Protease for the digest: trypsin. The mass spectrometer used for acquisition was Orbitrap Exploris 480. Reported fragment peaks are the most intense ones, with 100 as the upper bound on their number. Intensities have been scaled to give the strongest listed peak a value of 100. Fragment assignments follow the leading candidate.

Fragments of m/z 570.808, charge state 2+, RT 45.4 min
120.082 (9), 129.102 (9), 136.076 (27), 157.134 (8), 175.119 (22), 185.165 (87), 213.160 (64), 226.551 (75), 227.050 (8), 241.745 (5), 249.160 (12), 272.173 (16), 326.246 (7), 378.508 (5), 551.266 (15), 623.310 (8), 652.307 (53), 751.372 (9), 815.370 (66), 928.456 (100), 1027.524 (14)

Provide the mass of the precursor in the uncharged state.
The neutral mass is 1139.601 Da, from (m/z − 1.00728) × 2.

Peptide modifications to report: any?
None.

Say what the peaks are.
175.119: y1 +R
551.266: y5
652.307: y6 +T
815.370: y7 +Y
928.456: y8 +L
1027.524: y9 +V
213.160: b2 +IV
326.246: b3 +L
185.165: a2
136.076: imm. Y

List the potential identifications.
IVLYTSSMAR (prob. 0.99)

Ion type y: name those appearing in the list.
y1, y5, y6, y7, y8 and y9.

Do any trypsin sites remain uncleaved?
There are none.